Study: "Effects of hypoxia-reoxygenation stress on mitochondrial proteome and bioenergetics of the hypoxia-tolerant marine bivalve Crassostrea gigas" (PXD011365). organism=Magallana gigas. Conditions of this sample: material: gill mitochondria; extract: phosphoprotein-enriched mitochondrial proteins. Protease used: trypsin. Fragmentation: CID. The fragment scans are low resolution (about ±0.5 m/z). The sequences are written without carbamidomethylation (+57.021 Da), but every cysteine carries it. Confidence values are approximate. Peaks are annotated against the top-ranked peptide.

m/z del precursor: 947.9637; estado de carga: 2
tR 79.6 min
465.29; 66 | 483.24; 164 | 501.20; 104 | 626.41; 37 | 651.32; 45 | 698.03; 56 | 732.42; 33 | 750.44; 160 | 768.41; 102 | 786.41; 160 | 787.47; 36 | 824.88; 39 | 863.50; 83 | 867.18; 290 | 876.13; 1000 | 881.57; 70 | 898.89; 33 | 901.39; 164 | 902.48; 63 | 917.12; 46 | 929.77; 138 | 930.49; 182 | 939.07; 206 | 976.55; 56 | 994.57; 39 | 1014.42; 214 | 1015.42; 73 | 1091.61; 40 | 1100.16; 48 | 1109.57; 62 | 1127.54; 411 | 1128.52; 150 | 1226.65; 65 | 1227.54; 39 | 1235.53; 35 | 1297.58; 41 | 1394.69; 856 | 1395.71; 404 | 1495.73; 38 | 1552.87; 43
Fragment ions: 483.24 [b(6)-H2O] | 501.20 [b(6)] | 626.41 [y(6)] | 651.32 [b(8)-H2O] | 698.03 [y(13) 2+] | 750.44 [b(9)-H2O] | 768.41 [b(9)] | 786.41 [y(7)] | 787.47 [y(7) isotope] | 863.50 [b(10)-H2O] | 867.18 [y(17)-H2O 2+] | 876.13 [y(17) 2+] | 881.57 [b(10)] | 901.39 [y(8)] | 902.48 [y(8) isotope] | 939.07 [precursor-H2O 2+] | 976.55 [b(11)-H2O] | 994.57 [b(11)] | 1014.42 [y(9)] | 1015.42 [y(9) isotope] | 1091.61 [b(12)-H2O] | 1127.54 [y(10)] | 1128.52 [y(10) isotope] | 1226.65 [y(11)] | 1227.54 [y(11) isotope] | 1297.58 [y(12)] | 1394.69 [y(13)] | 1395.71 [y(13) isotope] | 1495.73 [y(14)] | 1552.87 [y(15)]
Candidate: GSPTGTPAVIIDCGTGYTK
Match confidence: confident, 99%
Next best: none close
Chemical formula: C81H131N21O29S | Calculated monoisotopic mass: 1893.9142 Da | Measured neutral mass: 1893.913 Da | Residues whose order the peaks leave open: G1-S2, P3-T4, G14-K19